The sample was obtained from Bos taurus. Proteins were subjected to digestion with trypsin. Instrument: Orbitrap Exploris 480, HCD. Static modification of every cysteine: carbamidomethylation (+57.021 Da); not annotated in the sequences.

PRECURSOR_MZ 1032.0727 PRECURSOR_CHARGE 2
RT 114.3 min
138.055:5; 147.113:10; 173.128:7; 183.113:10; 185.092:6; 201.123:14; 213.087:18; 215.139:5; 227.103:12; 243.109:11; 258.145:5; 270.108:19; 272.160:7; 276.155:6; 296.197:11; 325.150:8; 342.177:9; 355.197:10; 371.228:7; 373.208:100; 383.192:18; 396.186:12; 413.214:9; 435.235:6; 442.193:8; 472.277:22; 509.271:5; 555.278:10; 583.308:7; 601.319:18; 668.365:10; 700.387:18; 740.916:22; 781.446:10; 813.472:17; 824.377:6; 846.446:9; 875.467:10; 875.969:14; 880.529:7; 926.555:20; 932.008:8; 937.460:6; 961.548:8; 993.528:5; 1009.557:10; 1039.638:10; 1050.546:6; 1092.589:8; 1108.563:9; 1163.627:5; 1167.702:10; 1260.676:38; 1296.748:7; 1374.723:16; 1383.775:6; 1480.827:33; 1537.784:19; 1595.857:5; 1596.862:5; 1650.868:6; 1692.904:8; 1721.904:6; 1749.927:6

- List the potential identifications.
  #1 VTLGPDPSEQILLVEVPEK (0.90)

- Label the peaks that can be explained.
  {"y(1)": 147.113, "a(2)": 173.128, "b(2)-H2O": 183.113, "internal PS": 185.092, "b(2)": 201.123, "internal PD": 213.087, "internal TL": 215.139, "internal PE": 227.103, "y(2)-H2O": 258.145, "internal GPD": 270.108, "internal TLG": 272.160, "y(2)": 276.155, "b(3)-H2O": 296.197, "y(3)-H2O": 355.197, "b(4)": 371.228, "y(3)": 373.208, "internal LGPD": 383.192, "internal PSEQ": 442.193, "y(4)": 472.277, "internal PSEQI": 555.278, "b(6)": 583.308, "y(5)": 601.319, "internal PSEQIL": 668.365, "y(6)": 700.387, "y(13)^2+": 740.916, "y(7)": 813.472, "y(16)^2+": 875.467, "y(16)^2+ iso1": 875.969, "y(8)": 926.555, "y(17)^2+": 932.008, "y(9)": 1039.638, "y(10)": 1167.702, "y(11)": 1296.748, "y(12)": 1383.775, "y(13)": 1480.827, "y(14)": 1595.857, "y(14) iso1": 1596.862, "y(15)": 1692.904, "y(16)": 1749.927}

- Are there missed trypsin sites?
  No site was missed.

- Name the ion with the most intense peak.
  m/z: 373.208 | Ion: y(3) | Description: the last 3 residues (PEK), charge 1+